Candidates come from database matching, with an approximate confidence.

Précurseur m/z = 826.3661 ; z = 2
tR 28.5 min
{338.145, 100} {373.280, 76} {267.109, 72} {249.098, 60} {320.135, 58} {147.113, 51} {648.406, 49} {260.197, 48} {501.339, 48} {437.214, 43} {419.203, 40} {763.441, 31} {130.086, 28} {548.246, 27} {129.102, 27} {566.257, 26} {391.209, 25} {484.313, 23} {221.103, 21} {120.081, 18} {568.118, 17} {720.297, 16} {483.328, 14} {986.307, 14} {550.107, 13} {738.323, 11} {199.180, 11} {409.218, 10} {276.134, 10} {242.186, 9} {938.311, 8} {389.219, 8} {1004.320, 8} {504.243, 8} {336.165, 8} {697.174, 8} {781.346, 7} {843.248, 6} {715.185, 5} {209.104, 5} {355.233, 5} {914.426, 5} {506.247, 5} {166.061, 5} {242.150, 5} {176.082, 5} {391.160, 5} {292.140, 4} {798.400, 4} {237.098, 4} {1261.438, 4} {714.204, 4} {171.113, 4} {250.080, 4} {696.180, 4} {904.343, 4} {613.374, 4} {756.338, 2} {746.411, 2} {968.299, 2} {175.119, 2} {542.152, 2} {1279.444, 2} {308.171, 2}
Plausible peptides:
- EHAVEGDC(triox)DFQLLK - very likely
PTMs: trioxidation on C8 | Calculated mass: 1650.7196 Da | Share of listed intensity explained: 83% | Source protein: Alpha-2-HS-glycoprotein (AHSG, P02765) | Neutral mass: 1650.718 Da | Residues whose order the peaks leave open: E1-H2, G6-D7
Ion assignments: imm. F (120.081), y1-H2O (129.102), y1-NH3 (130.086), y1 (147.113), int AV (171.113), int HA (209.104), int QL (242.150), y2-H2O (242.186), b2-H2O (249.098), y2 (260.197), b2 (267.109), int FQ (276.134), int HAV (308.171), b3-H2O (320.135), b3 (338.145), int QLL (355.233), y3 (373.280), int FQL (389.219), int DFQ (391.160), a4 (409.218), b4-H2O (419.203), b4 (437.214), y4-H2O (483.328), y4-NH3 (484.313), y4 (501.339), int DFQL (504.243), int C(triox)DFQ (542.152), b5-H2O (548.246), b5 (566.257), y5 (648.406), b7-H2O (720.297), y6-NH3 (746.411), y6 (763.441), y7 (914.426), b9-H2O (986.307), b9 (1004.320), b11-H2O (1261.438), b11 (1279.444)

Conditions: The sample originates from Homo sapiens. Recorded for this sample: material: serum; clinical group: HLA-conferred type 1 diabetes risk. Digestion was done with trypsin. These are HCD spectra acquired on Q Exactive HF.